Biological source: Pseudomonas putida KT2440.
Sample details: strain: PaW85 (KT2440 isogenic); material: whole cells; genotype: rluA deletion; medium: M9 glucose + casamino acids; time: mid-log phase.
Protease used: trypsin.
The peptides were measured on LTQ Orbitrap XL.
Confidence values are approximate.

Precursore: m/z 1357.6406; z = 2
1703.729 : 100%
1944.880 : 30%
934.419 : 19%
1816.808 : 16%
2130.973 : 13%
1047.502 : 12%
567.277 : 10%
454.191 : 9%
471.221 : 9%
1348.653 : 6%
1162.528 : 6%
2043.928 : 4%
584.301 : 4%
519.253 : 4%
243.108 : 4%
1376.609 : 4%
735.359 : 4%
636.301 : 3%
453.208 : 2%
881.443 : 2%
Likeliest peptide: QNLDISVGALPDDDVDIGAGTEGSAER 90%
Mods: none; Calculated monoisotopic mass: 2713.2679 Da; Precursor error: -0.4 ppm; Source protein: Probable periplasmic serine endoprotease DegP-like (PP_1430, Q88MY8); Position in protein: 373-399; Order not fixed by the main ion series: Q1-N2, L3-D4, G8-A9, P11-V15, G18-E22, G23-R27
Assignments:
243.108: b2
453.208: b4-H2O
454.191: b4-NH3
471.221: b4
519.253: y5
567.277: b5-NH3
584.301: b5
934.419: y10
1047.502: y11
1162.528: y12
1703.729: y17
1816.808: y18
1944.880: y20
2043.928: y21
2130.973: y22